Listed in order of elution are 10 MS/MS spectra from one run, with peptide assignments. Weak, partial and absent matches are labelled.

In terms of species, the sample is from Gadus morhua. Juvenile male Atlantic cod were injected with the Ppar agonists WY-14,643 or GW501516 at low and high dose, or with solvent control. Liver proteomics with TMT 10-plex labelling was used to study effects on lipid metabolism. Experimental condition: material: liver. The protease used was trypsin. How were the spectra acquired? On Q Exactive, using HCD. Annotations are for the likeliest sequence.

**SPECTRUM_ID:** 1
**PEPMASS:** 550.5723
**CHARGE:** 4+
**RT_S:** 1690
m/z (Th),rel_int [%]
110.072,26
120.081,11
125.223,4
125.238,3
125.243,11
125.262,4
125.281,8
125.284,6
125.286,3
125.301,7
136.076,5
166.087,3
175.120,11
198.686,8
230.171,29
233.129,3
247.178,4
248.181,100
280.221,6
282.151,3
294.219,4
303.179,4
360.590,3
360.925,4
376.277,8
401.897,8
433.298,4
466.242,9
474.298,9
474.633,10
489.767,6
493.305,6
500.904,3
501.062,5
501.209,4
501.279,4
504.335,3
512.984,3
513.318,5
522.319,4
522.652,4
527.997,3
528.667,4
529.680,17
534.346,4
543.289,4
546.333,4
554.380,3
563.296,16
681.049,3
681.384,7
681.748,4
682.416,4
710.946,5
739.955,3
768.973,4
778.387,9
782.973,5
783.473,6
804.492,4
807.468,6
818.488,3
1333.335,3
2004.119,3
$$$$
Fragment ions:
- 175.120: y1
- 303.179: y3
- 466.242: y4
- 563.296: y5
- 282.151: y5²⁺
- 778.387: y8
- 294.219: b1²⁺
- 554.380: b3²⁺
- 710.946: b6²⁺
- 474.298: b6³⁺
- 493.305: b7³⁺
- 782.973: b8²⁺
- 522.319: b8³⁺
- 818.488: b9²⁺
- 136.076: imm. Y
- 230.171: intact tag
- 474.633: b6³⁺ isotope
- 522.652: b8³⁺ isotope
- 783.473: b8²⁺ isotope
Leading candidate: (tmt)-K(tmt)K(tmt)YPTDGSAPYGAR with an M+1 precursor - 99%
Precursor neutral mass: 2198.260 Da (M+1 peak)

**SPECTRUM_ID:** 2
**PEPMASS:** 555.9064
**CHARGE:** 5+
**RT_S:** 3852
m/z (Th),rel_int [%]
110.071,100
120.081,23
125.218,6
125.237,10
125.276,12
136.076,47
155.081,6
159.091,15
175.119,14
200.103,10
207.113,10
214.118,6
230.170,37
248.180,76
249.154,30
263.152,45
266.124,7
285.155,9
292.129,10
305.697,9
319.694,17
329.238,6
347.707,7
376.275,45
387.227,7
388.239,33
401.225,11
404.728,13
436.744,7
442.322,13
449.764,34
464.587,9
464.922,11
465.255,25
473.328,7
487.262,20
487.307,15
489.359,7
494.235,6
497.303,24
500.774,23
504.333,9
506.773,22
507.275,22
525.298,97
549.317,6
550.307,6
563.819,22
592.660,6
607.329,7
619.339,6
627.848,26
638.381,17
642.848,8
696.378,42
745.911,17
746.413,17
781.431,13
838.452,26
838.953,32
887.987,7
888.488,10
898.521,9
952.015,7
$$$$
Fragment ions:
- 175.119: y1
- 487.262: y4
- 898.521: y8
- 449.764: y8²⁺
- 507.275: y9²⁺
- 563.819: y10²⁺
- 627.848: y11²⁺
- 696.378: y12²⁺
- 464.587: y12³⁺
- 745.911: y13²⁺
- 781.431: y14²⁺
- 838.452: y15²⁺
- 887.987: y16²⁺
- 952.015: y18²⁺
- 388.239: b2
- 525.298: b3
- 263.152: b3²⁺
- 638.381: b4
- 319.694: b4²⁺
- 401.225: b5²⁺
- 436.744: b6²⁺
- 465.255: b7²⁺
- 500.774: b8²⁺
- 550.307: b9²⁺
- 607.329: b10²⁺
- 642.848: b11²⁺
- 619.339: y11-NH3²⁺
- 497.303: a3
- 200.103: internal AGA
- 214.118: internal VN
- 266.124: internal HQ
- 285.155: internal AVN
- 292.129: internal YAG
- 494.235: internal HQLD
- 110.071: imm. H
- 136.076: imm. Y
- 230.170: intact tag
- 464.922: y12³⁺ isotope
- 746.413: y13²⁺ isotope
- 838.953: y15²⁺ isotope
- 888.488: y16²⁺ isotope
Leading candidate: (tmt)-TGHLYAGAVNAVHQLDAALRPQSR with an M+1 precursor - 99%
Precursor neutral mass: 2774.496 Da (M+1 peak)

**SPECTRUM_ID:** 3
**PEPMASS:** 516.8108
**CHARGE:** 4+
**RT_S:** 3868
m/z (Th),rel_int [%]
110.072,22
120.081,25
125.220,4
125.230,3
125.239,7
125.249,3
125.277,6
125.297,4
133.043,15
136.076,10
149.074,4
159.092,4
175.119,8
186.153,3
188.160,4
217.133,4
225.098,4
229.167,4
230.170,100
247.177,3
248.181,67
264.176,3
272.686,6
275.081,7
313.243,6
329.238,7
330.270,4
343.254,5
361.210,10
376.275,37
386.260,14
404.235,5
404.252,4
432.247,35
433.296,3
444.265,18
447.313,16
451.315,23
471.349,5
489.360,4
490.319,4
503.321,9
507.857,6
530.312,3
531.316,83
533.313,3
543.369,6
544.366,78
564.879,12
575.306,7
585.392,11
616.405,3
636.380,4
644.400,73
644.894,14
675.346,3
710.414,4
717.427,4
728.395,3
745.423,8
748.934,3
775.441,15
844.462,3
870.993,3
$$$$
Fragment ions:
- 376.275: y1
- 447.313: y2
- 544.366: y3
- 272.686: y3²⁺
- 451.315: y4²⁺
- 507.857: y5²⁺
- 564.879: y6²⁺
- 644.894: y7²⁺
- 710.414: y8²⁺
- 361.210: b1
- 432.247: b2
- 531.316: b3
- 644.400: b4
- 775.441: b5
- 264.176: y3-NH3²⁺
- 636.380: y7-NH3²⁺
- 404.252: a2
- 503.321: a3
- 616.405: a4
- 275.081: internal C(cam)N
- 471.349: internal LK(tmt)
- 585.392: internal NLK(tmt)
- 745.423: internal C(cam)NLK(tmt)
- 133.043: imm. C(cam)
- 230.170: intact tag
Leading candidate: (tmt)-MAVLMC(cam)NLK(tmt)PAK(tmt) with an M+1 precursor - 99%
Precursor neutral mass: 2063.214 Da (M+1 peak)

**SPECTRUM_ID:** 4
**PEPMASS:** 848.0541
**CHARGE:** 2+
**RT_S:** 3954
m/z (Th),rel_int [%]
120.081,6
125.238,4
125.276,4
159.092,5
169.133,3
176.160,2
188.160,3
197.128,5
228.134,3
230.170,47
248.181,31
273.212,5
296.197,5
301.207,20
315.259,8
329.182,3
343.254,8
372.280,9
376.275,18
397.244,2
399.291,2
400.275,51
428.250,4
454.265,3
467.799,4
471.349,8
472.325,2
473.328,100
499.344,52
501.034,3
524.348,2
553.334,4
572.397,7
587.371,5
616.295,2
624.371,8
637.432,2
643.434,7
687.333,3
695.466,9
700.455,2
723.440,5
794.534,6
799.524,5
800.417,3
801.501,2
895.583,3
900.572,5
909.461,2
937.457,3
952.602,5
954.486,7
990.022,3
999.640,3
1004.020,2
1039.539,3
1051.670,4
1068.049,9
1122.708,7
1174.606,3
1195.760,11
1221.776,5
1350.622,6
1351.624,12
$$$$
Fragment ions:
- 376.275: y1
- 473.328: y2
- 572.397: y3
- 643.434: y4
- 799.524: y6
- 900.572: y7
- 999.640: y8
- 1195.760: y10
- 301.207: b1
- 400.275: b2
- 499.344: b3
- 695.466: b5
- 794.534: b6
- 895.583: b7
- 952.602: b8
- 1051.670: b9
- 1122.708: b10
- 1221.776: b11
- 273.212: a1
- 372.280: a2
- 471.349: a3
- 169.133: internal VP-CO
- 197.128: internal VP
- 228.134: internal GVA
- 296.197: internal VVP
- 329.182: internal TGVA
- 397.244: internal PVVT
- 454.265: internal PVVTG
- 553.334: internal PVVTGV
- 230.170: intact tag
Leading candidate: (tmt)-AVVPVVTGVAVPK(tmt) with an M+1 precursor - 99%
Precursor neutral mass: 1694.094 Da (M+1 peak)

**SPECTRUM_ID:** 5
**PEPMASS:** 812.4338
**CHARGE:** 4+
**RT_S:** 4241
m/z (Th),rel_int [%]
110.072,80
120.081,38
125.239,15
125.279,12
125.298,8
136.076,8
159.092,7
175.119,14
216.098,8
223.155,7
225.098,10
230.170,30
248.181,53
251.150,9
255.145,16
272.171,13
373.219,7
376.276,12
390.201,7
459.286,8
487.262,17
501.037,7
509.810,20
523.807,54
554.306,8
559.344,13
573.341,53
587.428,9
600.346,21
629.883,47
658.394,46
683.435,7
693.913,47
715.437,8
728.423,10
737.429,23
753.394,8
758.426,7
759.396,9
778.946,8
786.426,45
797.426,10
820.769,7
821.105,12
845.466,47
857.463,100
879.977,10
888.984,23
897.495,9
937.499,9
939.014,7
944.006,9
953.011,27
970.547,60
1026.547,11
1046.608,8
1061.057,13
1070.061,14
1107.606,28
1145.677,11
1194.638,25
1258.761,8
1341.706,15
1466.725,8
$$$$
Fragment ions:
- 175.119: y1
- 272.171: y2
- 373.219: y3
- 487.262: y4
- 600.346: y5
- 786.426: y6
- 857.463: y7
- 970.547: y8
- 1107.606: y9
- 554.306: y9²⁺
- 1194.638: y10
- 1341.706: y11
- 587.428: b1
- 459.286: b4²⁺
- 1046.608: b5
- 523.807: b5²⁺
- 1145.677: b6
- 573.341: b6²⁺
- 1258.761: b7
- 629.883: b7²⁺
- 658.394: b8²⁺
- 693.913: b9²⁺
- 737.429: b10²⁺
- 845.466: b12²⁺
- 888.984: b13²⁺
- 953.011: b14²⁺
- 1026.547: b15²⁺
- 1070.061: b16²⁺
- 759.396: b17³⁺
- 820.769: b19³⁺
- 255.145: y2-NH3
- 728.423: b10-H2O²⁺
- 778.946: b11-H2O²⁺
- 879.977: b13-H2O²⁺
- 944.006: b14-H2O²⁺
- 1061.057: b16-H2O²⁺
- 216.098: internal SQ
- 223.155: internal HL-CO
- 225.098: internal SH
- 251.150: internal HL
- 110.072: imm. H
- 120.081: imm. F
- 159.092: imm. W
- 230.170: intact tag
- 821.105: b19³⁺ isotope
Leading candidate: (tmt)-K(tmt)IGC(cam)EVLGASTDSQFSHLAWINTPR with an M+1 precursor - 99%
Precursor neutral mass: 3245.706 Da (M+1 peak)

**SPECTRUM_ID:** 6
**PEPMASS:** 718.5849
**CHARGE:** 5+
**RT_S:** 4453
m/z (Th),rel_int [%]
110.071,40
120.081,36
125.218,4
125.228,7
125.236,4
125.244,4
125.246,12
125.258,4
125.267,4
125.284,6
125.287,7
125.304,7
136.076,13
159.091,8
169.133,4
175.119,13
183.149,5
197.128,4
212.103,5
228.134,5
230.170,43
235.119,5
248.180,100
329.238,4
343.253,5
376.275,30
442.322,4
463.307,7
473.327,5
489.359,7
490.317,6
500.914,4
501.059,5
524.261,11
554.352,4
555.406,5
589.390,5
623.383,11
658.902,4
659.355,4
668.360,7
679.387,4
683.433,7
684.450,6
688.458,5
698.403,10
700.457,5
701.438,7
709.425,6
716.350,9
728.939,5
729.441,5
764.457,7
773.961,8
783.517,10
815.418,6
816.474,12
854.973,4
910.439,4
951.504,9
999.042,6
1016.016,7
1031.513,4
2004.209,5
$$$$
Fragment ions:
- 175.119: y1
- 716.350: y6
- 815.418: y7
- 343.253: b1
- 442.322: b2
- 684.450: b4
- 783.517: b5
- 728.939: b12²⁺
- 764.457: b13²⁺
- 110.071: imm. H
- 230.170: intact tag
- 729.441: b12²⁺ isotope
Leading candidate: (tmt)-LVELVPHPATLGAVMDATHTLM(ox)TQVGQC(cam)PVR with an M+2 precursor - 65% / (tmt)-LVELVPHPATLGAVM(ox)DATHTLMTQVGQC(cam)PVR with an M+2 precursor - 25%
Same sequence; the site is what is uncertain.
Precursor neutral mass: 3587.888 Da (M+2 peak)

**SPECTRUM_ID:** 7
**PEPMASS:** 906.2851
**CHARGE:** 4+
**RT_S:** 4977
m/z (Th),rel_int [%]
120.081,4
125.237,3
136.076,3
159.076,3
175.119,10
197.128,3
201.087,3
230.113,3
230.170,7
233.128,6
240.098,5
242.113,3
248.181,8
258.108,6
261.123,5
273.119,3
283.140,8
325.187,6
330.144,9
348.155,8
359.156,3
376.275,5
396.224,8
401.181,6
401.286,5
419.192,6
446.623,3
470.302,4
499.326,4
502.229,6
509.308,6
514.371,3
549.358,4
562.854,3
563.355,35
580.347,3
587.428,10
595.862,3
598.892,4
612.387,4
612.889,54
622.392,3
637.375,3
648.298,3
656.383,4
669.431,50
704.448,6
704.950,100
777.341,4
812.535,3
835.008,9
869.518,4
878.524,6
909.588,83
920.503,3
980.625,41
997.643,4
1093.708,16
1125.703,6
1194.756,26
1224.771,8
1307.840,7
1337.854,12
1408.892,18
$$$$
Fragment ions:
- 175.119: y1
- 401.286: y3
- 514.371: y4
- 812.535: y7
- 909.588: y8
- 980.625: y9
- 1093.708: y10
- 1194.756: y11
- 1307.840: y12
- 587.428: b1
- 997.643: b5
- 499.326: b5²⁺
- 1125.703: b6
- 563.355: b6²⁺
- 1224.771: b7
- 612.889: b7²⁺
- 1337.854: b8
- 669.431: b8²⁺
- 1408.892: b9
- 704.950: b9²⁺
- 835.008: b11²⁺
- 878.524: b12²⁺
- 869.518: b12-H2O²⁺
- 159.076: internal SA
- 201.087: internal AE
- 230.113: internal ATG
- 233.128: internal PY-CO
- 240.098: internal EQ-H2O
- 258.108: internal EQ
- 261.123: internal PY
- 283.140: internal PGQ
- 330.144: internal PYS-H2O
- 348.155: internal PYS
- 359.156: internal TGAE
- 396.224: internal PGQL
- 419.192: internal APYS
- 509.308: internal PGQLI
- 622.392: internal PGQLIL
- 136.076: imm. Y
- 230.170: intact tag
Leading candidate: (tmt)-K(tmt)PEIAQVIAPYSATGAEQLTLAPGQLILIR with an M+2 precursor - 95%
Precursor neutral mass: 3621.111 Da (M+2 peak)

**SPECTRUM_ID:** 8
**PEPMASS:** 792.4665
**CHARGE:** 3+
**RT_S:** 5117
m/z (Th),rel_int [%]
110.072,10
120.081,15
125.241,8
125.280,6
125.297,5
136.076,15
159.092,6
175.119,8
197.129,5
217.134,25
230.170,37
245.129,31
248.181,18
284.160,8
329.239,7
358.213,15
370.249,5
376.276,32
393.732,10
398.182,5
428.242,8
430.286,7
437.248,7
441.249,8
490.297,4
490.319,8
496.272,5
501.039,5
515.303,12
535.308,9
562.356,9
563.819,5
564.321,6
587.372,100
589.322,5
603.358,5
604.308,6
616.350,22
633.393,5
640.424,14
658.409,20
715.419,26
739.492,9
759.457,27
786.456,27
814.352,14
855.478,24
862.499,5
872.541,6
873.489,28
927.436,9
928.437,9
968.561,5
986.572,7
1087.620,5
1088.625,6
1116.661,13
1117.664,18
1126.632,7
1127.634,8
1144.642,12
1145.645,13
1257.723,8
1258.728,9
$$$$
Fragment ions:
- 376.276: y1
- 490.319: y2
- 587.372: y3
- 658.409: y4
- 759.457: y5
- 872.541: y6
- 1116.661: y8
- 329.239: b1
- 515.303: b3
- 616.350: b4
- 715.419: b5
- 786.456: b6
- 873.489: b7
- 986.572: b8
- 1087.620: b9
- 1144.642: b10
- 1257.723: b11
- 855.478: b7-H2O
- 968.561: b8-H2O
- 1126.632: b10-H2O
- 217.134: internal PF-CO
- 245.129: internal PF
- 358.213: internal LPF
- 120.081: imm. F
- 230.170: intact tag
- 1088.625: b9 isotope
- 1117.664: y8 isotope
- 1127.634: b10-H2O isotope
- 1145.645: b10 isotope
- 1258.728: b11 isotope
Leading candidate: (tmt)-VADTVASLTGLPFITAPNK(tmt) with an M+2 precursor - 99%
Precursor neutral mass: 2374.378 Da (M+2 peak)

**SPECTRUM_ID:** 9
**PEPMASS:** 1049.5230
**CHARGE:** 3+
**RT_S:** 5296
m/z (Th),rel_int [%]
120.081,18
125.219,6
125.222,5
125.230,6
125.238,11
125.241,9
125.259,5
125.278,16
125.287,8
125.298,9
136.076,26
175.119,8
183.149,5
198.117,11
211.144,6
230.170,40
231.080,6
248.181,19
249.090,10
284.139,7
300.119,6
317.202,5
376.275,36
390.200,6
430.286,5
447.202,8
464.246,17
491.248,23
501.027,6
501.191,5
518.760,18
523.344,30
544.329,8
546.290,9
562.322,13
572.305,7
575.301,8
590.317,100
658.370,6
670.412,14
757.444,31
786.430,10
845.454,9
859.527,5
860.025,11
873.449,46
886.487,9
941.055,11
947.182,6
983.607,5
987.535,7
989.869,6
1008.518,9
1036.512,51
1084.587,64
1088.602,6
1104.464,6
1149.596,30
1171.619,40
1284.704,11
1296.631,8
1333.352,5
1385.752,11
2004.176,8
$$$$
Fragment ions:
- 376.275: y1
- 523.344: y2
- 670.412: y3
- 757.444: y4
- 886.487: y5
- 987.535: y6
- 1084.587: y7
- 1171.619: y8
- 1284.704: y9
- 1385.752: y10
- 390.200: b1
- 491.248: b2
- 590.317: b3
- 873.449: b5
- 1036.512: b6
- 1149.596: b7
- 1296.631: b8
- 572.305: b3-H2O
- 562.322: a3
- 845.454: a5
- 1008.518: a6
- 231.080: internal M(ox)T-H2O
- 249.090: internal M(ox)T
- 284.139: internal PW
- 447.202: internal PWY
- 120.081: imm. F
- 136.076: imm. Y
- 230.170: intact tag
Leading candidate: (tmt)-C(cam)TVPWYIM(ox)TSEFTLSPTESFFK(tmt) with an M+1 precursor - 99%
Precursor neutral mass: 3145.547 Da (M+1 peak)

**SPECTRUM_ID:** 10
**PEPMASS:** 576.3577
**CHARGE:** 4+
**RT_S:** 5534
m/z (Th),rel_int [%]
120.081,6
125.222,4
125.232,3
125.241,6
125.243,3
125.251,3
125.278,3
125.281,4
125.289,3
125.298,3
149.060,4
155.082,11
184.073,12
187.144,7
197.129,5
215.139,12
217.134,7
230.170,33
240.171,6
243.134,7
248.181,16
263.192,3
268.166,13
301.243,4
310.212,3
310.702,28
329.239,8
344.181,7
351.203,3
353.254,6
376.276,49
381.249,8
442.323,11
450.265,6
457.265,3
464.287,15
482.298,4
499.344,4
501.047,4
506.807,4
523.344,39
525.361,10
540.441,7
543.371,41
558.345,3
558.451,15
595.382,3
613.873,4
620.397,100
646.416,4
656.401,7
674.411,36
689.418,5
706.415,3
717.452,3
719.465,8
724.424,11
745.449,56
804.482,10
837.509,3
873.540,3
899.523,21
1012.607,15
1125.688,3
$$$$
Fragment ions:
- 376.276: y1
- 523.344: y2
- 620.397: y3
- 310.702: y3²⁺
- 719.465: y4
- 329.239: b1
- 442.323: b2
- 543.371: b3
- 674.411: b4
- 745.449: b5
- 899.523: b7
- 1012.607: b8
- 1125.688: b9
- 525.361: b3-H2O
- 656.401: b4-H2O
- 301.243: a1
- 646.416: a4
- 717.452: a5
- 155.082: internal PG
- 187.144: internal LT-CO
- 197.129: internal VP
- 215.139: internal LT
- 243.134: internal LE
- 268.166: internal PGL
- 310.212: internal IVP
- 344.181: internal TLE
- 381.249: internal PGLI
- 457.265: internal ITLE
- 482.298: internal PGLIT
- 595.382: internal PGLITL
- 120.081: imm. F
- 230.170: intact tag
Leading candidate: (tmt)-VLTMAPGLITLEIVPFK(tmt) with an M+2 precursor - 99%
Precursor neutral mass: 2301.402 Da (M+2 peak)